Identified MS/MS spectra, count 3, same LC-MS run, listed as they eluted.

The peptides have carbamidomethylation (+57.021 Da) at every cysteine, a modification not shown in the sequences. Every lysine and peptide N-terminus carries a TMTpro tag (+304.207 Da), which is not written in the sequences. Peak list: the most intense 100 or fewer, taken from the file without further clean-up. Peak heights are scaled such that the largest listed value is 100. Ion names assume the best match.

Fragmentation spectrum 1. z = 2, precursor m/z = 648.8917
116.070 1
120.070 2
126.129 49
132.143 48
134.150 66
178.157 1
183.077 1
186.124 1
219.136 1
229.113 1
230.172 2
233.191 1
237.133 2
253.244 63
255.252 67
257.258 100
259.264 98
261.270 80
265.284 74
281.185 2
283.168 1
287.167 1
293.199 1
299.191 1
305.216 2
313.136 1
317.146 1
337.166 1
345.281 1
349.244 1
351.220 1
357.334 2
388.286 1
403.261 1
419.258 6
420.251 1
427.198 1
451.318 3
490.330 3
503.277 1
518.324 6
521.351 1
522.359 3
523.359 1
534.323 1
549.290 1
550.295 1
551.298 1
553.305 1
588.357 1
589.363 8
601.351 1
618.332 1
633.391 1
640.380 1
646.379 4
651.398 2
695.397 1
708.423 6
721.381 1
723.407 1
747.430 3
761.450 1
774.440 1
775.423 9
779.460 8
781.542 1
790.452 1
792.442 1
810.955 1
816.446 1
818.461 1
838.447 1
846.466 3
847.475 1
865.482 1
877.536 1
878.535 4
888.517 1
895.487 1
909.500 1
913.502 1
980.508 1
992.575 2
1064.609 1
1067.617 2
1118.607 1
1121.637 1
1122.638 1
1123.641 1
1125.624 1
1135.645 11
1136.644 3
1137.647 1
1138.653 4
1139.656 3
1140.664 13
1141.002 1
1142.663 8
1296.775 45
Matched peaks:
- 126.13: reporter
- 132.14: reporter
- 134.15: reporter
- 305.22: whole tag
- 419.26: b1
- 451.32: y1
- 490.33: a2
- 518.32: b2
- 522.36: y2
- 523.36: y2 iso1
- 589.36: b3
- 633.39: y3-18
- 640.38: precursor-17^2
- 646.38: b4
- 651.40: y3
- 708.42: y4
- 747.43: a5
- 761.45: y5-18
- 775.42: b5
- 779.46: y5
- 846.47: b6
- 847.48: b6 iso1
- 878.54: y6
- 1296.78: precursor
Proposed peptide: NVAGEAK
Confidence: very likely, 90%
Other candidates: none
Bonds covered: 6 of 6
Taxon: Cricetulus griseus

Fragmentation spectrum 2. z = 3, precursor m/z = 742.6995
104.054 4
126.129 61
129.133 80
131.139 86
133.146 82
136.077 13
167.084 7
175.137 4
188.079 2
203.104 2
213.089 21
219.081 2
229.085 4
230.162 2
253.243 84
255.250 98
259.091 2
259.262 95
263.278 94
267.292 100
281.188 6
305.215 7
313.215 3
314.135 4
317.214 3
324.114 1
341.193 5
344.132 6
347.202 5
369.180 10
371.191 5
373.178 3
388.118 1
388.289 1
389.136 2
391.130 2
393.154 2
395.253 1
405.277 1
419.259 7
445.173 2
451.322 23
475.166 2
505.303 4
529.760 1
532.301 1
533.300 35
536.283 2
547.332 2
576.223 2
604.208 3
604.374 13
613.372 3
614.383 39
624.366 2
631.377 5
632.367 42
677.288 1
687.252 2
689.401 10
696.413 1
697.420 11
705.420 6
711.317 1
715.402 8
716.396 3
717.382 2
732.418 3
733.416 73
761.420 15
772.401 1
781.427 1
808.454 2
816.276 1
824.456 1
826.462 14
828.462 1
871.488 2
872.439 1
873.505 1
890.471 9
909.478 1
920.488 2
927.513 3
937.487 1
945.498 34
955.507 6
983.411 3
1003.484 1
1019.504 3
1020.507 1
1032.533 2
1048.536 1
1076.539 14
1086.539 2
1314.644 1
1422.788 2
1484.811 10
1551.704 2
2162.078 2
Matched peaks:
- 104.05: Imm-M
- 126.13: reporter
- 129.13: reporter
- 131.14: reporter
- 133.15: reporter
- 136.08: Imm-Y
- 305.22: whole tag
- 314.14: internal TPD
- 419.26: b1
- 445.17: internal TPDM
- 451.32: y1
- 475.17: internal PDMM
- 505.30: a2
- 533.30: b2
- 604.21: internal PDMME
- 604.37: a3
- 614.38: y2
- 632.37: b3
- 697.42: y3-64
- 705.42: a4
- 715.40: b4-18
- 716.40: b4-17
- 733.42: b4
- 761.42: y3
- 826.46: y4-64
- 890.47: y4
- 945.50: b6
- 955.51: y5-64
- 1019.50: y5
- 1020.51: y5 iso1
- 1076.54: b7
Proposed peptide: NNVTPDMMEEM(ox)YK
Confidence: near certain, 99%
Other candidates: none
Bonds covered: 11 of 12

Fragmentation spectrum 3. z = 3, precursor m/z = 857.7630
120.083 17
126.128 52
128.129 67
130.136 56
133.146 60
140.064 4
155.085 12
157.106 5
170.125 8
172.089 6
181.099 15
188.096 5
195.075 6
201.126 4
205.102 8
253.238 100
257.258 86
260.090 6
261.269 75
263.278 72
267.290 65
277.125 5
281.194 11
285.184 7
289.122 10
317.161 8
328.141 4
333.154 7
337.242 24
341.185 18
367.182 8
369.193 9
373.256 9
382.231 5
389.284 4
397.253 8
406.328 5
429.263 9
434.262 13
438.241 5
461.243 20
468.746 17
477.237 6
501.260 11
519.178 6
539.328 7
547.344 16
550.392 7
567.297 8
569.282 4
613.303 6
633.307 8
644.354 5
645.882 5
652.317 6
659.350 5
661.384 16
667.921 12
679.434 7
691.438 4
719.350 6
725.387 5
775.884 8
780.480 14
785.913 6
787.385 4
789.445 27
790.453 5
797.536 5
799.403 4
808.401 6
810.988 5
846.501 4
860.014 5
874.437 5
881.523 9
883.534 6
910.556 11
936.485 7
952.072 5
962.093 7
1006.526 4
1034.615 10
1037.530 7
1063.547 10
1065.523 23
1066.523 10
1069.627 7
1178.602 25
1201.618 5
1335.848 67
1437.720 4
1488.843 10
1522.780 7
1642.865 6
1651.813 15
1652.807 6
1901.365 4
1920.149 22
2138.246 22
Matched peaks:
- 126.13: reporter
- 128.13: reporter
- 130.14: reporter
- 133.15: reporter
- 434.26: b1
- 477.24: y4
- 547.34: b2
- 644.35: b3-17
- 661.38: b3
- 789.45: b4
- 790.45: b4 iso1
- 936.49: b5
- 1037.53: a6
- 1065.52: b6
- 1066.52: b6 iso1
- 1178.60: b7
- 1651.81: b12
- 1652.81: b12 iso1
Proposed peptide: EINQM(ox)EISGDITLTSAAPTM(ox)I
Confidence: very likely, 90%
Other candidates: none
Bonds covered: 9 of 20
Likely interfering peptide: VETGVLKPGMVVTFAPVNVTTEVK, charge 4, m/z 857.76; its peaks: y2 550.39, y3 679.43, y4 780.48, y5 881.52, b7 1335.85, b13 1920.15, b15 2138.25

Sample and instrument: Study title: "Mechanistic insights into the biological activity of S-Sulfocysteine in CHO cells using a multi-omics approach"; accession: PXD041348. The sample under study is from Cricetulus griseus. The enzyme used for digestion was trypsin. Tandem mass spectra were obtained on timsTOF Pro.